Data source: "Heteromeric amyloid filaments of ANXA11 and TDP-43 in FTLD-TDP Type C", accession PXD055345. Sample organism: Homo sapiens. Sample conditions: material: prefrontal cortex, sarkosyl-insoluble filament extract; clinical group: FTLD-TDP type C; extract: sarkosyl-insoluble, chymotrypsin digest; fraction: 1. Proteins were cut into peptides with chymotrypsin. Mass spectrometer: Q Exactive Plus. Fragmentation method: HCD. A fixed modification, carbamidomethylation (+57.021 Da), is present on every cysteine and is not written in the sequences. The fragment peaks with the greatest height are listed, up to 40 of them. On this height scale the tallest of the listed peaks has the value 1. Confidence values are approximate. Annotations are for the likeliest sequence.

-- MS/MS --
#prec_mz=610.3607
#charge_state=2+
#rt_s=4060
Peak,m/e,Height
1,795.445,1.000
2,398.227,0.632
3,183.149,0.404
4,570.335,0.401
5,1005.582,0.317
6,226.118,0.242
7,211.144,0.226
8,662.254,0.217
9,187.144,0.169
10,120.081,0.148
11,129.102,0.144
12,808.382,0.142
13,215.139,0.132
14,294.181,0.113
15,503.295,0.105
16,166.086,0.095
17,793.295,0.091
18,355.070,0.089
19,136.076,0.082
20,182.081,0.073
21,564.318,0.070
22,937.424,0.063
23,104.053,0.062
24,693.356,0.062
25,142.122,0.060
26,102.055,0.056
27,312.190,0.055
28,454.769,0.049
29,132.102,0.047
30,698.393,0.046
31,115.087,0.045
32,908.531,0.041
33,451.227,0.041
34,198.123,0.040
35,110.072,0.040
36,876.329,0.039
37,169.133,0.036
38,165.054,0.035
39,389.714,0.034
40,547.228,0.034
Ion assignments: y7 (795.445), y7(2+) (398.227), int. PL-CO (183.149), y5 (570.335), y9 (1005.582), int. PQ (226.118), int. PL (211.144), a2 (187.144), b2 (215.139), b3-H2O (294.181), y9(2+) (503.295), b3 (312.190), y8(2+) (454.769), y1 (132.102), y6 (698.393), y8 (908.531), int. PQ-CO (198.123), y7-NH3(2+) (389.714)
Match: LTPLPQPNRAL [99%]
Calculated monoisotopic mass: 1218.7085 Da
Error: -1.3 ppm
Intensity explained: 70%
Cleavages seen: 6 of 10
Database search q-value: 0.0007
Neutral mass: 1218.707 Da